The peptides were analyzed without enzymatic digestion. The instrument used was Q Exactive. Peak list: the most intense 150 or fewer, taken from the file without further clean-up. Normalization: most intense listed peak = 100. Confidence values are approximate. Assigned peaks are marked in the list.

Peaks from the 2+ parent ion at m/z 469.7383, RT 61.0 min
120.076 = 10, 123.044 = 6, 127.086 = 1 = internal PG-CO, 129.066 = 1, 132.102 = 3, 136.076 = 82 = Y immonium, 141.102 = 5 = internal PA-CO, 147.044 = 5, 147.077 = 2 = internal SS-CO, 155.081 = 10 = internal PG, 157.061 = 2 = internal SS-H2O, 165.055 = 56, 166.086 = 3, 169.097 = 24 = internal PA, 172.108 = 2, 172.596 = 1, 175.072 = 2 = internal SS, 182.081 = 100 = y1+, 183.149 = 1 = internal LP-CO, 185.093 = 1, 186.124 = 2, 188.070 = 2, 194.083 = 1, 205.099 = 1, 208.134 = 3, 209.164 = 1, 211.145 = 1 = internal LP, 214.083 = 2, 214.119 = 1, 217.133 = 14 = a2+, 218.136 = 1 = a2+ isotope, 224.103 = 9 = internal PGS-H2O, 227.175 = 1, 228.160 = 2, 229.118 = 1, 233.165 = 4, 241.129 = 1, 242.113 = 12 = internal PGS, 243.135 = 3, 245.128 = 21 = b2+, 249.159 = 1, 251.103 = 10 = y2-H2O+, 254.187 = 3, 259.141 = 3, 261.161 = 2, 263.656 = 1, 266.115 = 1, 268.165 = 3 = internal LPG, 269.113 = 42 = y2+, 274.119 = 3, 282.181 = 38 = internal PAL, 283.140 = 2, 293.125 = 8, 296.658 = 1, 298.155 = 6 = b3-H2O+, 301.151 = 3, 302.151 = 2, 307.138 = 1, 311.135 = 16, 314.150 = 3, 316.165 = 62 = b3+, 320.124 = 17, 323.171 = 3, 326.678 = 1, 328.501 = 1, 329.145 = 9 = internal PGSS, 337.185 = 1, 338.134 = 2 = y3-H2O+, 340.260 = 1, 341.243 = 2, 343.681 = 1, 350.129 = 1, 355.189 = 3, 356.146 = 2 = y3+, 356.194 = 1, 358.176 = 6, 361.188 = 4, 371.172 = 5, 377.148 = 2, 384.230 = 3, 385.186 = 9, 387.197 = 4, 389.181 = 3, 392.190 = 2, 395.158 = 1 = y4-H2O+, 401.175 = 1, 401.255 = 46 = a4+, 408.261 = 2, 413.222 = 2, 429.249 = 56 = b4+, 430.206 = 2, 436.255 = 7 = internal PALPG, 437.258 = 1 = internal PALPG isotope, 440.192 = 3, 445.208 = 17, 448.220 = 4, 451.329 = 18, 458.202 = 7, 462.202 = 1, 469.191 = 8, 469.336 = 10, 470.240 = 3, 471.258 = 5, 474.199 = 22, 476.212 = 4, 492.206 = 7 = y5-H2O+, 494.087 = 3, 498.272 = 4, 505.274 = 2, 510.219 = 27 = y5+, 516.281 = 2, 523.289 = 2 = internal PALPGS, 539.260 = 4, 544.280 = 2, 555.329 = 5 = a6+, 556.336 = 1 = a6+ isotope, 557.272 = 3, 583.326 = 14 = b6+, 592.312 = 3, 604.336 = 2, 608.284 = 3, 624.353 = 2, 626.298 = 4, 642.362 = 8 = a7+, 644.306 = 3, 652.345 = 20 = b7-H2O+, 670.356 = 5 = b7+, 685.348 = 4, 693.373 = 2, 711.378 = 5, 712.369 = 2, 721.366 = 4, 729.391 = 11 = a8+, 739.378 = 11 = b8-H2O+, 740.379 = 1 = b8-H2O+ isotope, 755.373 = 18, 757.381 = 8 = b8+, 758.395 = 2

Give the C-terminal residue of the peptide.
Tyrosine, symbol Y.

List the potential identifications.
FPALPGSSY
ID confidence: 0.99
Not ruled out: none found

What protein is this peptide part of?
CCR4-NOT transcription complex subunit 2 (CNOT2, Q9NZN8), residues 280 to 288.

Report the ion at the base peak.
Ion y1+ is the peak at m/z 182.081: the last residue (Y), charge 1+.

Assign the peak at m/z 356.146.
The signal at m/z 356.146 is annotated y3+: the last 3 residues (SSY), charge 1+.